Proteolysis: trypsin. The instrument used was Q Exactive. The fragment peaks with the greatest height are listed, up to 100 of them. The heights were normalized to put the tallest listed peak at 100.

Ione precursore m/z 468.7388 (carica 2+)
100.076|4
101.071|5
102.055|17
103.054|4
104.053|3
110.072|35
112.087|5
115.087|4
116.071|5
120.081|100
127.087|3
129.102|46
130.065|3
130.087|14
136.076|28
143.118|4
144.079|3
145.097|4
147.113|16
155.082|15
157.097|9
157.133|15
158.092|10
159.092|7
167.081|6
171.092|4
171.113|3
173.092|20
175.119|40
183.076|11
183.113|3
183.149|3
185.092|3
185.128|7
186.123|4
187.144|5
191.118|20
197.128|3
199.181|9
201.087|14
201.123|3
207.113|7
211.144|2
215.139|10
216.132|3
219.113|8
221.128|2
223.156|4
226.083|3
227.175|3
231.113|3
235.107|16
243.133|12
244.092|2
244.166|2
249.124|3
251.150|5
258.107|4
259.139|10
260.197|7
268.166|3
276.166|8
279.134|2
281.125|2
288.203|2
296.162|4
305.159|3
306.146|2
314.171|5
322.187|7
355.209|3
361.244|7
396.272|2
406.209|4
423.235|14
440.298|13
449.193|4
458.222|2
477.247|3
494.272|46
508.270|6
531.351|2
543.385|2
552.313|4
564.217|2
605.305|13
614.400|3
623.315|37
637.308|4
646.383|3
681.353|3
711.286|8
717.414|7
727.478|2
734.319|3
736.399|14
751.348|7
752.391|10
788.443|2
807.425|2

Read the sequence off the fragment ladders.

For precursor m/z 468.7388 and charge 2+: neutral mass 935.463 Da.

y ions read from the C-terminal end; the starting point is water plus a proton (19.018):
y1 175.119: +156.101 = R
y2 276.166: +101.047 = T
y3 423.235: +147.069 = F
y4 494.272: +71.037 = A
y5 623.315: +129.043 = E
y6 736.399: +113.084 = L/I
Whole peptide (MH+) minus the last y ion: 200.07 = possibly A + E

b series (read from the N-terminus; start 1.007, a proton):
b2 201.087: +200.080 = possibly A + E
b3 314.171: +113.084 = L/I

That gives <gap 200.080>LEAFTR; these steps do not settle the rest. Mass does not tell L from I, so L stands for either.

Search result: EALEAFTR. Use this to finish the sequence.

EA weighs 200.080, for the gap of 200.080.
Peptide mass: 935.471 Da (calculated).

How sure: 0.90
Assigned peaks:
- y1+, 175.12
- y2+, 276.17
- y3+, 423.24
- y4+, 494.27
- y5+, 623.32
- y6+, 736.40
- b2+, 201.09
- b3+, 314.17
- y1-NH3+, 158.09
- y2-NH3+, 259.14
- y3-NH3+, 406.21
- y4-NH3+, 477.25
- y5-H2O+, 605.31
- b2-H2O+, 183.08
- b3-H2O+, 296.16
- a1+, 102.06
- a2+, 173.09
- internal AL-CO, 157.13
- internal AL, 185.13
- internal AF-CO, 191.12
- internal LE-CO, 215.14
- internal AF, 219.11
- internal FT-CO, 221.13
- internal FT-H2O, 231.11
- internal LE, 243.13
- internal FT, 249.12
- immonium R-NH3, 112.09
- immonium F, 120.08